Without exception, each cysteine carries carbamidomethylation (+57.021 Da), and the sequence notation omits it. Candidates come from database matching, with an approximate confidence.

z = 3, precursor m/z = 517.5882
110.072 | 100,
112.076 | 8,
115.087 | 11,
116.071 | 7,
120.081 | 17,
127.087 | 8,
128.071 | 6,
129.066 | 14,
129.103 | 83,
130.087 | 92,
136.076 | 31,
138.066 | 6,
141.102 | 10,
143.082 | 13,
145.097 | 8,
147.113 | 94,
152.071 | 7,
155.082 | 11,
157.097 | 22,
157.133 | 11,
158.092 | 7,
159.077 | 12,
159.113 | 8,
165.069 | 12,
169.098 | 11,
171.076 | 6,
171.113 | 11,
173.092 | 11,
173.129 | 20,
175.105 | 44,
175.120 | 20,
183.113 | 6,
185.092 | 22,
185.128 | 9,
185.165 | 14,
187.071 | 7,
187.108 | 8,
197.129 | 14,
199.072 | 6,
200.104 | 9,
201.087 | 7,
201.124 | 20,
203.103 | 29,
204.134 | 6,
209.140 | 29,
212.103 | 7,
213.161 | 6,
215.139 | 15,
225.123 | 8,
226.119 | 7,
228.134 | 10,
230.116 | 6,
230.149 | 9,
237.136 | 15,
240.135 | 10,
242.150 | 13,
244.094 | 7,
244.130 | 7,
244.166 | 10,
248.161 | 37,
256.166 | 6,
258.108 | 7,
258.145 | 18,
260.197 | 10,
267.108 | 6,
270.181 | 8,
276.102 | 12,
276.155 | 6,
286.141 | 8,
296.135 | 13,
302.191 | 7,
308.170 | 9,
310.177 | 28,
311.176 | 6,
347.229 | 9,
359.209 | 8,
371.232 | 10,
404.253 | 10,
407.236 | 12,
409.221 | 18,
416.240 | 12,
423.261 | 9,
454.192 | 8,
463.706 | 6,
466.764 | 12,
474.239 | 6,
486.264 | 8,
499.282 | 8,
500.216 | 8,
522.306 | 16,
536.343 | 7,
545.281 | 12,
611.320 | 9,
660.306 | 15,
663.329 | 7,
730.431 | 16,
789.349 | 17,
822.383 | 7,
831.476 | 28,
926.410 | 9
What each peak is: immonium H 110.072, a2 209.140, y1 175.120, y7 789.349, immonium F 120.081, b2 237.136, y6 660.306, y5 545.281, y8 926.410, y1-NH3 158.092, y4 474.239, y8^2 463.706
Rank 1: HVIQFHEDANGQR (0.99)
Modifications: none; Molecular formula: C66H99N23O21; Protein: Endoplasmic reticulum lectin 1 (CELE_Y105E8A.2, Q9NF22); Taxon: Caenorhabditis elegans; Observed mass: 1549.743 Da; Residues whose order the peaks leave open: H1-V2, I3-F5, N10-Q12

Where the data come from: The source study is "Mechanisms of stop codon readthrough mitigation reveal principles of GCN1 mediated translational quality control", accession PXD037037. Organisms in this study: Caenorhabditis elegans and Homo sapiens. Enzyme: trypsin. These are HCD spectra acquired on Q Exactive HF.